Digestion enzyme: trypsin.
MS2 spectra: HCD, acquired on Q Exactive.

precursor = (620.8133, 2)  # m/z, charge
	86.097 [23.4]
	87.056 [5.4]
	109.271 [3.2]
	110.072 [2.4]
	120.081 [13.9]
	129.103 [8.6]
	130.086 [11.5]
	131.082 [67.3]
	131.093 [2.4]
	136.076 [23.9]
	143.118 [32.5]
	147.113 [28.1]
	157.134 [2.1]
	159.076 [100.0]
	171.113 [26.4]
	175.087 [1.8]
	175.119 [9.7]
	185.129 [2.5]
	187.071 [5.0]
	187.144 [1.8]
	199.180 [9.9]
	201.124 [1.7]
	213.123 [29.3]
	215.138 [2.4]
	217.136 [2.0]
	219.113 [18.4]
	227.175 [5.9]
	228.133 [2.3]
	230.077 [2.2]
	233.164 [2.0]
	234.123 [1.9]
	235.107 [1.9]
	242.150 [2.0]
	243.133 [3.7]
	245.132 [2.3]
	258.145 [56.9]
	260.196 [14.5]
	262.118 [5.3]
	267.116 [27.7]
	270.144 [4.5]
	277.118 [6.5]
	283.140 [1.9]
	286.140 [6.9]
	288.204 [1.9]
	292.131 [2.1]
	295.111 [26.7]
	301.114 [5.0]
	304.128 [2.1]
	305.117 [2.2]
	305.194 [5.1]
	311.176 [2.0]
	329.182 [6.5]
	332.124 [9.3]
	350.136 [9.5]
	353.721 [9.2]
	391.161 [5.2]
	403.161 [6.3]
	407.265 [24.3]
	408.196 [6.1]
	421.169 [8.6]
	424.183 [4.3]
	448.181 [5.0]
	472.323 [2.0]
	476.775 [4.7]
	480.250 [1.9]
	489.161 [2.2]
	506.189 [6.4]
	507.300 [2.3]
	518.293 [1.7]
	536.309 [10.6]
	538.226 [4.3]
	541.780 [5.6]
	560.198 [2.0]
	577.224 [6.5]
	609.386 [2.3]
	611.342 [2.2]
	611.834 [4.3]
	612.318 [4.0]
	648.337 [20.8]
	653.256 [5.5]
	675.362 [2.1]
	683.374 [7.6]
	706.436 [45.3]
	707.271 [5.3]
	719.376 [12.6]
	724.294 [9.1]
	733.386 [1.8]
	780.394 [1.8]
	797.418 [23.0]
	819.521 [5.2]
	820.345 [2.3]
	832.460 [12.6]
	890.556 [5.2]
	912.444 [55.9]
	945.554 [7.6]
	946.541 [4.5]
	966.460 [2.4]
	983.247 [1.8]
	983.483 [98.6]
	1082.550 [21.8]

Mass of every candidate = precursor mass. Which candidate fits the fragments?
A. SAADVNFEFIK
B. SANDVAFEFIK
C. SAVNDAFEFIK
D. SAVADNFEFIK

SAVADNFEFIK (D). A count of matched b and y ions gives 9 for A, 8 for B, 10 for C and 13 for D.

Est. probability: 99%
Peak labels: imm L/I at 86.10, imm N at 87.06, imm F at 120.08, y1-H2O at 129.10, y1-NH3 at 130.09, a2 at 131.08, int(AV-CO) at 143.12, y1 at 147.11, b2 at 159.08, int(AV) at 171.11, int(AD) at 187.07, int(DN) at 230.08, int(NF-CO) at 234.12, int(AVA) at 242.15, b3 at 258.15, y2 at 260.20, int(NF) at 262.12, int(FE) at 277.12, int(VAD) at 286.14, int(ADN) at 301.11, b4 at 329.18, int(NFE) at 391.16, y3 at 407.27, int(FEF) at 424.18, int(ADNF) at 448.18, int(DNFE) at 506.19, y4-H2O at 518.29, y4 at 536.31, int(NFEF) at 538.23, y9^2+ at 541.78, y5 at 683.37, y6-NH3 at 780.39, y6 at 797.42, y7 at 912.44, y8-NH3 at 966.46, y8 at 983.48, y9 at 1082.55